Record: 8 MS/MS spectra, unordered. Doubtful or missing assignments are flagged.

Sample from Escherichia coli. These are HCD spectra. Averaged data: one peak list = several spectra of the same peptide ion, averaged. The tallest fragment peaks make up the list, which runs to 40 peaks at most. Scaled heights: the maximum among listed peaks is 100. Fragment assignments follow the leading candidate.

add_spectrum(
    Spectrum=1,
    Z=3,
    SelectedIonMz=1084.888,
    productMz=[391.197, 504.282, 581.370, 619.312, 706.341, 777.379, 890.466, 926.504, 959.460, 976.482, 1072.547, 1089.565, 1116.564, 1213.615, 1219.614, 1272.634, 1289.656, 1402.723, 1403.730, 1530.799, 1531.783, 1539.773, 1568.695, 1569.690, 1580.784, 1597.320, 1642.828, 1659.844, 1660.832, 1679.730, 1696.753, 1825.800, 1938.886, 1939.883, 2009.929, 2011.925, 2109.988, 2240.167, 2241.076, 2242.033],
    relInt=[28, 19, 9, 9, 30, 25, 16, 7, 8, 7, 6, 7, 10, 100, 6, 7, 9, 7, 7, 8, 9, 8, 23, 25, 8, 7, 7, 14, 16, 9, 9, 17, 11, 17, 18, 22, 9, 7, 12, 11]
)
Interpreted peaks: 391.20 y3, 504.28 y4, 581.37 internal PLTGIV, 619.31 y5, 706.34 y6, 777.38 y7, 890.47 y8, 1116.56 y10, 1213.62 y11
Rank 1: LQEPLTGIVSAVMVALEQC[Carbamidomethyl]PPELASDISER
ID confidence: very likely, 90%
Close rivals: none close

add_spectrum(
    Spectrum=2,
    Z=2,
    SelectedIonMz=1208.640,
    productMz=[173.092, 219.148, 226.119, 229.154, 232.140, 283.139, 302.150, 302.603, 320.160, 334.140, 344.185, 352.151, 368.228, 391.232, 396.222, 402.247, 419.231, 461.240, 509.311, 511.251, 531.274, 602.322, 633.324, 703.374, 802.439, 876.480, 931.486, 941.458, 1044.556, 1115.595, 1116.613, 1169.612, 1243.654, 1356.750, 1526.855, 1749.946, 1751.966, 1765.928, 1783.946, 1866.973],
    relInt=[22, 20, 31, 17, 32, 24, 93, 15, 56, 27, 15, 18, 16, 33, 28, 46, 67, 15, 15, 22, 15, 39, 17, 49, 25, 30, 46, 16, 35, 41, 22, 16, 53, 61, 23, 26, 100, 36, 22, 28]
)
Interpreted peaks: 173.09 b2, 226.12 internal PQ, 232.14 y2, 283.14 internal PQG, 302.15 b3-H2O, 320.16 b3, 396.22 internal PQGI, 402.25 y4, 509.31 internal PQGII, 602.32 y6, 703.37 y7, 802.44 y8, 876.48 y17^2+, 931.49 y9, 1044.56 y10, 1115.60 y11, 1116.61 y11 isotope, 1243.65 y12, 1356.75 y13, 1526.86 y15, 1751.97 y17, 1866.97 y18
Rank 1: ATFV[Dioxidation]VDPQGIIQAIEVTAEGIGR
ID confidence: near certain, 98%
Close rivals: none close

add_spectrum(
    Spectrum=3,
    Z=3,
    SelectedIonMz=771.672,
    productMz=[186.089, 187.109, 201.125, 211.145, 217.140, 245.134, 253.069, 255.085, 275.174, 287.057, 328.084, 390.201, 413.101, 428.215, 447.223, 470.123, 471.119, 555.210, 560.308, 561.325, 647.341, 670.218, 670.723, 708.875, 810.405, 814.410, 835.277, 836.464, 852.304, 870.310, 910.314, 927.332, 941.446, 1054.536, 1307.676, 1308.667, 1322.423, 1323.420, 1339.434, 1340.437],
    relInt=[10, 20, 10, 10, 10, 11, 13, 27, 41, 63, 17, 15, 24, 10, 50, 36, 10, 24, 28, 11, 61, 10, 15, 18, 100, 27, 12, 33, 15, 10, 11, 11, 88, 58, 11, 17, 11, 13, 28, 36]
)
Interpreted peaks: 187.11 internal SV, 201.13 y2-NH3, 217.14 internal LM-CO, 245.13 internal LM, 275.17 y3, 390.20 y4, 447.22 y5, 560.31 y6, 647.34 y7, 810.41 y8, 941.45 y9, 1054.54 y10
Rank 1: NTC[Carbamidomethyl]TYCSVGCGLLMYSLGDGAK
ID confidence: very likely, 90%
Close rivals: none close

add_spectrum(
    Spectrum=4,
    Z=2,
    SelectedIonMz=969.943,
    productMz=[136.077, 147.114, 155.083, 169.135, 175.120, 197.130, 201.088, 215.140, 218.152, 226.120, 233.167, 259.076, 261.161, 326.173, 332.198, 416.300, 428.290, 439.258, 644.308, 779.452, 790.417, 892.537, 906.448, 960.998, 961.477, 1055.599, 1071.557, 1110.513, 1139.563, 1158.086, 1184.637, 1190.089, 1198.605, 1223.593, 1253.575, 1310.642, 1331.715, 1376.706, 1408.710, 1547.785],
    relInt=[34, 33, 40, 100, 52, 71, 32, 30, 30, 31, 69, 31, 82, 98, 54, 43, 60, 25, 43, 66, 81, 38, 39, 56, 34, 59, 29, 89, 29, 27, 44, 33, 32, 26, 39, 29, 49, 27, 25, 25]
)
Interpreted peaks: 136.08 Y immonium, 147.11 y1, 259.08 b2-H2O, 416.30 y3, 779.45 y6, 892.54 y7, 1055.60 y8, 1184.64 y9, 1331.72 y10, 1547.79 y12
Rank 1: EM[Oxidation]DSEFEYLFTDLRK
ID confidence: likely, 80%
Close rivals: EM[Oxidation]DSEFEYIFTDLRK [long shot, 15%]

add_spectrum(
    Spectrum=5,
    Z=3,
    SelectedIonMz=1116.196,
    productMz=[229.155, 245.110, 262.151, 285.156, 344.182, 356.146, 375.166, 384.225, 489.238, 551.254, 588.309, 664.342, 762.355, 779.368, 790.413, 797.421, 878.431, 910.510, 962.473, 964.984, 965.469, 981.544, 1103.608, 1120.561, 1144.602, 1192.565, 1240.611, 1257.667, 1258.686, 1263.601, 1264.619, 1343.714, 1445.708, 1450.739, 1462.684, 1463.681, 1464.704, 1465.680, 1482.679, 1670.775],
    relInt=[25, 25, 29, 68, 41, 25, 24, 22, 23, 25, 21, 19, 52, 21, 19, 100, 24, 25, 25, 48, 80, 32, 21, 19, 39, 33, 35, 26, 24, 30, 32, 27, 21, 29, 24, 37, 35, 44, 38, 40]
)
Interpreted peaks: 285.16 b3, 375.17 internal PYN, 384.23 b4, 797.42 y6, 910.51 y7, 965.47 b9, 981.54 y8, 1144.60 y9, 1462.68 b13, 1463.68 b13 isotope, 1464.70 b13 2nd isotope, 1670.78 b15-H2O
Rank 1: NVAVFDTAFHQTMPEESYLYALPYNLYK with a sodium ion in place of a proton (+21.982 Da) (unlocalised)
ID confidence: very likely, 90%
Close rivals: none close

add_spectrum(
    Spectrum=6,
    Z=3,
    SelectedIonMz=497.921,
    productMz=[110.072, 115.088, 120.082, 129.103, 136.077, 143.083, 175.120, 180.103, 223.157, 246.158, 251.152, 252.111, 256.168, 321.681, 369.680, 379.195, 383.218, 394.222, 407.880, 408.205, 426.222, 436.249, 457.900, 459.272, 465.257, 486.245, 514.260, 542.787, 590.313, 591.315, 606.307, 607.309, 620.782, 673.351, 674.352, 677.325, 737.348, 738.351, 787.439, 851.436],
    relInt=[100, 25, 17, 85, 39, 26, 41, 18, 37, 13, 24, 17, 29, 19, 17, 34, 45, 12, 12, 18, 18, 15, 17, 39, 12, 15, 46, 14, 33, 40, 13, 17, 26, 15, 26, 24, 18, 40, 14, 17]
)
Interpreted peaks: 110.07 H immonium, 129.10 a1, 175.12 y1, 246.16 y2, 321.68 y5^2+, 379.20 y6^2+, 383.22 y3, 407.88 y10^3+, 408.21 b3, 465.26 internal HLVD, 486.25 y8^2+, 514.26 y4, 542.79 y9^2+
Rank 1: [Carbamyl]-LNHLVDDKMHAR
ID confidence: near certain, 99%
Close rivals: none close

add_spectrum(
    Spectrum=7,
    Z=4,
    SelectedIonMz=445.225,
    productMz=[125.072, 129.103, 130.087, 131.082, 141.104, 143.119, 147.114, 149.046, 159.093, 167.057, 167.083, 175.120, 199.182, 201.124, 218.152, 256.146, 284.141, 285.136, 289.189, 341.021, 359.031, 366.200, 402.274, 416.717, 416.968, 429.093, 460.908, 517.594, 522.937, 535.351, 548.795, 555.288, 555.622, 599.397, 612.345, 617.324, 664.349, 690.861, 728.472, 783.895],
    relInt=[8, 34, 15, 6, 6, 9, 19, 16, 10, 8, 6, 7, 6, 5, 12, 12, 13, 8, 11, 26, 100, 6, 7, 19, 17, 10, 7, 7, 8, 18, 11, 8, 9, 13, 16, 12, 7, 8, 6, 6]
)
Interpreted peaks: 129.10 y1-H2O, 130.09 y1-NH3, 147.11 y1, 159.09 W immonium, 201.12 y2-NH3, 218.15 y2, 289.19 y3, 366.20 y10^3+, 402.27 y4, 416.72 y14^4+, 416.97 y14^4+ isotope, 460.91 y12^3+, 522.94 y13^3+, 548.80 y10^2+, 555.29 y14^3+, 555.62 y14^3+ isotope, 617.32 y11^2+, 690.86 y12^2+, 783.90 y13^2+
Rank 1: [Carbamyl]-APWFHHQEGKDIAAK
ID confidence: near certain, 99%
Close rivals: none close

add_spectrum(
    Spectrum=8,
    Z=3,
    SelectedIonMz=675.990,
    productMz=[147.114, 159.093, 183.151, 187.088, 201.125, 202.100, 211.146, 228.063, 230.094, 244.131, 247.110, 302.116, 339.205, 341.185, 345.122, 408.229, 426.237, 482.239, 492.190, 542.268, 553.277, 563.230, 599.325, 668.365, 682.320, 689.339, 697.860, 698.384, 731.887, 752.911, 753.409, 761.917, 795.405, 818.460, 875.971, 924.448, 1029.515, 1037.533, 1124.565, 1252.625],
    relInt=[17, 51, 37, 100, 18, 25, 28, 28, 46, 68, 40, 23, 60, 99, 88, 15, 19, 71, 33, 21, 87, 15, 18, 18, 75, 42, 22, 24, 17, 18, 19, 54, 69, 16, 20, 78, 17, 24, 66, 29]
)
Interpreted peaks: 159.09 W immonium, 339.21 internal PLQ, 426.24 internal PLQS, 482.24 y4, 553.28 y5, 668.37 internal PLQSLE, 682.32 y6, 731.89 y13^2+, 795.41 y7, 924.45 y8, 1037.53 y9, 1124.57 y10, 1252.63 y11
Rank 1: WD[Carboxy]FAPLQSLELEAGYSR
ID confidence: near certain, 99%
Close rivals: none close